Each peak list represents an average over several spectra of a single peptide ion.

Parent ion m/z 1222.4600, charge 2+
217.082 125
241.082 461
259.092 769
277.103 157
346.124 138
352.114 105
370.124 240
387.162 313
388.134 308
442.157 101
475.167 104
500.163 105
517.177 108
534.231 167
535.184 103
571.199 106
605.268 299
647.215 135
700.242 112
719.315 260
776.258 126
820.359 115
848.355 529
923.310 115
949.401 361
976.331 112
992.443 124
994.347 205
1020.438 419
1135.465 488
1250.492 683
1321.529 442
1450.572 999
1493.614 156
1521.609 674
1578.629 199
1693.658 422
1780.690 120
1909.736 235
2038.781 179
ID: RDDFANETADDAEAGDSEEEEE
Assignment confidence: very strong, 99%
Molecular formula: C95H138N26O50
Explained intensity: 86%
Bonds covered: 18 of 21
Protein: Small ribosomal subunit protein bS6 (rpsF, P02358)
Peak labels:
217.082: internal-SE
259.092: y2-H2O
277.103: y2
346.124: internal-SEE
387.162: b3
388.134: y3-H2O
475.167: internal-SEEE
517.177: y4-H2O
534.231: b4
535.184: y4
605.268: b5
719.315: b6
820.359: a7
848.355: b7
923.310: y8
949.401: b8
976.331: y9-H2O
992.443: a9
994.347: y9
1020.438: b9
1135.465: b10
1250.492: b11
1321.529: b12
1450.572: b13
1493.614: a14
1521.609: b14
1578.629: b15
1693.658: b16
1780.690: b17
1909.736: b18
2038.781: b19

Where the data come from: The biological source of the sample is Escherichia coli. Fragmentation was done with HCD.